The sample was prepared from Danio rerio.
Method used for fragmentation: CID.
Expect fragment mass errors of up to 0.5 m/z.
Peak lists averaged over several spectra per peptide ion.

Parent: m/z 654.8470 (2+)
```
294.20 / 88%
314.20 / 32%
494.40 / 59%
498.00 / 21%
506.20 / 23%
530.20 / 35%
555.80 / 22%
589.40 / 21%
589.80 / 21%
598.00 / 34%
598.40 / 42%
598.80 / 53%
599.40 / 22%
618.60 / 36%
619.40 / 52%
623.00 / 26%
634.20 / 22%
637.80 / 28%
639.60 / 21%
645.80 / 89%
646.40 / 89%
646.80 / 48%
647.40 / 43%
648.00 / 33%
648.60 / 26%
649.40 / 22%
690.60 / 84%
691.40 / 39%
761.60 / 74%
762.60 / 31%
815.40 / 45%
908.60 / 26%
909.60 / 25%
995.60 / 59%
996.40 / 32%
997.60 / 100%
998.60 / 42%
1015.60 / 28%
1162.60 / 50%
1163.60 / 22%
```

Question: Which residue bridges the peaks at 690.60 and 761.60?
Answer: The separation is 71.00, consistent with alanine (A) at residue mass 71.04.

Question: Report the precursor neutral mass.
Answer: Applying (m/z − 1.00728) × 2 yields 1307.679 Da.

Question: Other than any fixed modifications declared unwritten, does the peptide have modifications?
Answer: Yes, this peptide carries acetylation on the N-terminus and oxidation on M5.

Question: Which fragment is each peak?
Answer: 997.60 is b10-H2O, 645.80 is p-H2O^2, 294.20 is y2, 690.60 is y6, 761.60 is y7, 494.40 is y4, 995.60 is y9, 619.40 is b6, 1162.60 is b11, 815.40 is b8, 598.40 is y11^2, 998.60 is b10-H2O iso1, 691.40 is y6 iso1, 314.20 is b3, 996.40 is y9 iso1, 762.60 is y7 iso1, 1015.60 is b10, 908.60 is y8, 1163.60 is b11 iso1, 589.40 is y11-H2O^2

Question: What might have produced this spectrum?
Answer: [Acetyl]-ASLSM[Oxidation]APVSIFK
Estimated probability: 0.99

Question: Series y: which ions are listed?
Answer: y2, y4, y6, y7, y8, y9 and y11.

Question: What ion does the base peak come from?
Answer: The peak at m/z 997.60 is assigned to b10-H2O, which represents the first 10 residues (ASLSMAPVSI), charge 1+ after loss of water.

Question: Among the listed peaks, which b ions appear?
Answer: b3, b6, b8, b10 and b11.

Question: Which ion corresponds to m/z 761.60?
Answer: The peak at m/z 761.60 is y7: the last 7 residues (APVSIFK), charge 1+.